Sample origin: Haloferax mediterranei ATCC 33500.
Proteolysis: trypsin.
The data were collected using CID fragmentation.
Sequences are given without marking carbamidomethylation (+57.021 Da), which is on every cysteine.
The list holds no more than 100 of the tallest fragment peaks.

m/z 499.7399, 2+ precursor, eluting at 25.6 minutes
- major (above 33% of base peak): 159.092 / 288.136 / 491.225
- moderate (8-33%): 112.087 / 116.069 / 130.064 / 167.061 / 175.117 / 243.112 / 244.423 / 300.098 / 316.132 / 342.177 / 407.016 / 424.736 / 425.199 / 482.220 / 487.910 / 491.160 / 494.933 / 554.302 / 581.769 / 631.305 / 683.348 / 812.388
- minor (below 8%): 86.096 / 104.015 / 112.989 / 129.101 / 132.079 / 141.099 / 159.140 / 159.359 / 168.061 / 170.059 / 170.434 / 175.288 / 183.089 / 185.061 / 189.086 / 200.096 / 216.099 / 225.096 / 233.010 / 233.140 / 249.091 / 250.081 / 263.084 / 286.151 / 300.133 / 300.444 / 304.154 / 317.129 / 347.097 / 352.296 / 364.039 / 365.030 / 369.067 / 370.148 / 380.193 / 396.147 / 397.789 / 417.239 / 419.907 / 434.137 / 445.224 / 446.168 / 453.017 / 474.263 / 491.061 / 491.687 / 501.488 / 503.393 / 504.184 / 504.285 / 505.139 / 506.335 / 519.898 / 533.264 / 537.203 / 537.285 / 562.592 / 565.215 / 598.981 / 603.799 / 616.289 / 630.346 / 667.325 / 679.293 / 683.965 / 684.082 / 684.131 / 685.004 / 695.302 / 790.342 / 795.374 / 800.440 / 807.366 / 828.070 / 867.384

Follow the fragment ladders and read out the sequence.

The precursor ion at m/z 499.7399 carries charge 2+, so its neutral mass is 997.465 Da.

y-ion series, C-terminus onward, starting at 19.018 (water plus a proton):
y1 175.117: +156.099 = R
y3 417.239: +242.122 = a gap consistent with E + L/I, or K + N
y4 554.302: +137.063 = H
y5 683.348: +129.046 = E
y6 812.388: +129.040 = E
MH+ exceeds the last y ion by 186.08, corresponding to W

b series from the N-terminal end, starting value H+ (1.007):
b2 316.132: +315.125 = a gap consistent with E + W
b? 695.302: +379.170 = unidentified residues
From the last b ion up to MH+ less water: 285.16 = a gap consistent with E + R, or V + W

Given the precursor mass, the b ion at 695.302 and the y ion at 417.239 break bonds that are 113.06 apart: L/I
Given the precursor mass, the b ion at 695.302 and the y ion at 175.117 break bonds that are 129.06 apart: E

Calculated mass 997.462 Da; matched peptide WEEHLER. Note that the steps do not separate L from I.

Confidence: 99%
Ions assigned: 86.096 imm L/I, 112.087 imm R-NH3, 159.092 imm W, 175.117 y1, 286.151 y2-H2O, 288.136 a2, 316.132 b2, 342.177 y5^2, 380.193 EHL internal, 396.147 EEH internal, 417.239 y3, 491.225 parent-NH3^2, 537.285 y4-NH3, 554.302 y4, 683.348 y5, 695.302 b5, 795.374 y6-NH3, 812.388 y6